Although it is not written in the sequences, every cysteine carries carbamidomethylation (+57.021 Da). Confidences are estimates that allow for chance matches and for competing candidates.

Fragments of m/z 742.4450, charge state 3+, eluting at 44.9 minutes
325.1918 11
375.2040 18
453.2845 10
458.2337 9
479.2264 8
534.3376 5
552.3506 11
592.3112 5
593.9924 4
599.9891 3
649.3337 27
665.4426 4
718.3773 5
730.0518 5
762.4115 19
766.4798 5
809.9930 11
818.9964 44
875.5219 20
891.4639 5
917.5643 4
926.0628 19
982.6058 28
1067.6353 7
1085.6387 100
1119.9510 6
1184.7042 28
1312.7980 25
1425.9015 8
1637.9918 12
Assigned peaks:
375.2040	b3
453.2845	internal-PNIK
479.2264	y4
552.3506	internal-PNIKV
592.3112	y5
649.3337	y6
762.4115	y7
818.9964	y15++
926.0628	y17++
982.6058	y18++
1085.6387	y10
1184.7042	y11
1312.7980	y12
1425.9015	y13
Candidate peptides: {"NFLTLPNIKVPLILGIW[Dioxidation]GGK": "high"}
Elemental formula: C107H173N25O26; Explained intensity: 75%; Cleavages seen: 11 of 19; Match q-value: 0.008

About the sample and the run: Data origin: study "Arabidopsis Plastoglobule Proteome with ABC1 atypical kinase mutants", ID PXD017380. The sample was sourced from Arabidopsis thaliana. Sample details: strain: Col-0; time: 2.5 weeks growth; medium: soil, 16 hour photoperiod. Proteins were cut into peptides with trypsin. Mass spectrometer used: Q Exactive.